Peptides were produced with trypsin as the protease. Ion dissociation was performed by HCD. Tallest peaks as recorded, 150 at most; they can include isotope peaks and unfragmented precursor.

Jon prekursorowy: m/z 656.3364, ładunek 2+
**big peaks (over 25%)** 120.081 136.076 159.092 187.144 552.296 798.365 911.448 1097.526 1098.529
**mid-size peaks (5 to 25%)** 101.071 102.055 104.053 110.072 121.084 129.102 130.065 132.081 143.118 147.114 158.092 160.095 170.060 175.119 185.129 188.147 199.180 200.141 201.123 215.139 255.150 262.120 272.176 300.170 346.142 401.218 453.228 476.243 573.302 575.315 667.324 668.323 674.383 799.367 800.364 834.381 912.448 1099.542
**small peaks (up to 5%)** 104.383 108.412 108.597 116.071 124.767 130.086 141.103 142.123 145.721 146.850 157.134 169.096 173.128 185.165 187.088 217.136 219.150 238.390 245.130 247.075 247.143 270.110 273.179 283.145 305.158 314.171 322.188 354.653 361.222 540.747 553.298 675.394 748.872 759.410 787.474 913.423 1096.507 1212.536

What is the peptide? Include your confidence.
TLWLMDVMFR
Posterior probability: 99%
Alternative assignments: none found

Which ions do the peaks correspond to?
y1+ (175.119) | y2+ (322.188) | y3+ (453.228) | y4+ (552.296) | y5+ (667.324) | y6+ (798.365) | y7+ (911.448) | y8+ (1097.526) | b2+ (215.139) | b3+ (401.218) | y1-NH3+ (158.092) | y2-NH3+ (305.158) | a2+ (187.144) | int LM-CO (217.136) | int LM (245.130) | int MD (247.075) | int LW-CO (272.176) | int LW (300.170) | int MDV (346.142) | Imm-M (104.053) | Imm-F (120.081) | Imm-W (159.092) | Imm-F M+1 (121.084) | Imm-W M+1 (160.095) | a2+ M+1 (188.147) | int LW-CO M+1 (273.179) | y4+ M+1 (553.298) | y5+ M+1 (668.323) | y6+ M+1 (799.367) | y6+ M+2 (800.364) | y7+ M+1 (912.448) | y8+ M+1 (1098.529) | y8+ M+2 (1099.542)

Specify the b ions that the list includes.
b2 and b3.

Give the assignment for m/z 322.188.
The ion y2+ accounts for m/z 322.188: the last 2 residues (FR), charge 1+.

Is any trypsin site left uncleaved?
Missed sites: 0.

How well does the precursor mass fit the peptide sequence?
Calculated m/z 656.3330 implies an error of +5.1 ppm.